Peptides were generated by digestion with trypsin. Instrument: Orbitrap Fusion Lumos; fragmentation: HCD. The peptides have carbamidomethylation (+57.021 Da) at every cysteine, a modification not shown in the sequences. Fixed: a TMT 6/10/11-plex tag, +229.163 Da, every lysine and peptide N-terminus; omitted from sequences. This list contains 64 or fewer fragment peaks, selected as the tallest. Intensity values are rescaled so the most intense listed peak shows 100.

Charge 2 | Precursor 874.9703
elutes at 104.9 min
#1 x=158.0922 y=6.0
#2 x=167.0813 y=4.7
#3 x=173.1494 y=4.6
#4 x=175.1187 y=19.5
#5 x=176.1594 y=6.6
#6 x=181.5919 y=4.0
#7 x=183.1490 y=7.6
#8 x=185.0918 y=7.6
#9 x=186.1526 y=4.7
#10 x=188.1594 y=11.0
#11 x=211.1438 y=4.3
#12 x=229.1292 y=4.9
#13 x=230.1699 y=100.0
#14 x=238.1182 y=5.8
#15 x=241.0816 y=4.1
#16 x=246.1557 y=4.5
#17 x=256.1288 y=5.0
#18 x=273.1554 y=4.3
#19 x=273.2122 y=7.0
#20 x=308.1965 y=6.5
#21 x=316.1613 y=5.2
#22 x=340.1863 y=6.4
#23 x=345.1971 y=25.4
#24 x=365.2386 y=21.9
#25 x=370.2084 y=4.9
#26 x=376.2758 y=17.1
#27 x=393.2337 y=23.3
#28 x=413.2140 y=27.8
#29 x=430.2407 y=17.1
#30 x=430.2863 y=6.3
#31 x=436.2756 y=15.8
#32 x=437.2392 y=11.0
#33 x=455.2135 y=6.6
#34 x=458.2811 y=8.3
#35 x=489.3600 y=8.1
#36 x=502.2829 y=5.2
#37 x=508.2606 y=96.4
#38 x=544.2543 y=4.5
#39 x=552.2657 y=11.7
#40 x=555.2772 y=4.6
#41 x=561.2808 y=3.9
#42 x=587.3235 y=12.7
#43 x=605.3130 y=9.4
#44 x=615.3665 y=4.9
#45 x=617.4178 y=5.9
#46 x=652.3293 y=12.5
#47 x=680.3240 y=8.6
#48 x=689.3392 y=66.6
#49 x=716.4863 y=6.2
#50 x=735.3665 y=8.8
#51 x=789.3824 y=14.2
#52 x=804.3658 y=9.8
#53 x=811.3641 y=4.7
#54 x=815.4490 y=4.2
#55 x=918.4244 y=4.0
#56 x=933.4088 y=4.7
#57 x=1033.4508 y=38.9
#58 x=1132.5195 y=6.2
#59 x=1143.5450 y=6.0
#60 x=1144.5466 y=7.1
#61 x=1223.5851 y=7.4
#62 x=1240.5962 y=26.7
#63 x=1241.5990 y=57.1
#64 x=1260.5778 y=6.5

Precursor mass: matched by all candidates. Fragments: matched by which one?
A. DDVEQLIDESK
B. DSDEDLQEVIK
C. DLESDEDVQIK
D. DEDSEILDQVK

DLESDEDVQIK, choice C. b and y ions matched: 2 for A, 4 for B, 12 for C and 3 for D.

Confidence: near certain
Marked peaks: 230.1699 is cleaved tag; 345.1971 is b1+; 376.2758 is y1+; 430.2863 is a2+; 458.2811 is b2+; 489.3600 is y2+; 587.3235 is b3+; 617.4178 is y3+; 716.4863 is y4+; 789.3824 is b5+; 918.4244 is b6+; 1033.4508 is b7+; 1132.5195 is b8+; 1260.5778 is b9+
Probably mixed in: YDPPLEDGAMPSAR, charge 2, m/z 874.43; its peaks: 175.1187 is y1+; 246.1557 is y2+; 430.2407 is y4+; 508.2606 is b2+; 561.2808 is y5+; 605.3130 is b3+; 689.3392 is y7+; 804.3658 is y8+; 815.4490 is b5+; 933.4088 is y9+; 1143.5450 is y11+; 1240.5962 is y12+